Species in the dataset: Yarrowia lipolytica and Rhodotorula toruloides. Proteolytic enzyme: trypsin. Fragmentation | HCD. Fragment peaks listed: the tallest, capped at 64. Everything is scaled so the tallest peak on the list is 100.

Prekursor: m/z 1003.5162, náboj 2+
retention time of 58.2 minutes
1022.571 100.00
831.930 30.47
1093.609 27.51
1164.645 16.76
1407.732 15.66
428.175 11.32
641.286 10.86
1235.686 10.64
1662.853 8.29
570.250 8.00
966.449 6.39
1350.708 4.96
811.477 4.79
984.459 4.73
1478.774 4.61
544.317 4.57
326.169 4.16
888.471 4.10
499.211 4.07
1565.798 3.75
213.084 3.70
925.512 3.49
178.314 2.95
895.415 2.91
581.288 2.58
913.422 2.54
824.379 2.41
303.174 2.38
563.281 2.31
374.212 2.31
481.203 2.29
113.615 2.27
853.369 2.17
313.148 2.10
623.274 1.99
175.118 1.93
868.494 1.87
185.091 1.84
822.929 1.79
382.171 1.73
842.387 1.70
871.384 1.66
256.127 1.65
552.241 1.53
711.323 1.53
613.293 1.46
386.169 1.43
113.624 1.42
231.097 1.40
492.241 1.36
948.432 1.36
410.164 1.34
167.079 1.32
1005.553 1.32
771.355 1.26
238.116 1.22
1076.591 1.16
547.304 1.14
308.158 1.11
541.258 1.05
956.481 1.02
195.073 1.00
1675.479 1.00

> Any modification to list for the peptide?
Negative.

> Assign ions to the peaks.
- y1 +R, 175.12
- y3 +GA, 303.17
- y4 +A, 374.21
- y6 +GL, 544.32
- y9 +PGI, 811.48
- y10 +G, 868.49
- y11 +G, 925.51
- y12 +P, 1022.57
- y13 +A, 1093.61
- y13^2, 547.30
- y14 +A, 1164.65
- y15 +A, 1235.69
- y16 +D, 1350.71
- y17 +G, 1407.73
- y18 +A, 1478.77
- y19 +S, 1565.80
- y20 +P, 1662.85
- y20^2, 831.93
- y21^2 +L, 888.47
- b2 +ET, 231.10
- b8, 771.36
- b9 +A, 842.39
- b10 +A, 913.42
- b11 +A, 984.46
- y12-17, 1005.55
- y13-17, 1076.59
- y20-18^2, 822.93
- b2-18, 213.08
- b3-18, 326.17
- b6-18, 581.29
- b9-18, 824.38
- b10-18, 895.42
- b11-18, 966.45
- int PS-18, 167.08
- int PS, 185.09
- int PSA-18, 238.12
- int PSA, 256.13
- int PSAG, 313.15
- int PSAGD, 428.18
- int PSAGDA, 499.21

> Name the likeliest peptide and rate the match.
ETLPSAGDAAAPGGPGIGLAGAR
Est. probability: 0.99

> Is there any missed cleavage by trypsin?
Missed sites: 0.

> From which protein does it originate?
Anaphase-promoting complex subunit 4 (FGENESH: predicted gene_9.238, A0A0K3CPB4, Rhodotorula toruloides), residues 199 to 221 (shared; other genes: 1).

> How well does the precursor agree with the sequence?
The calculated value is m/z 1003.5187, and the resulting error is -2.5 ppm.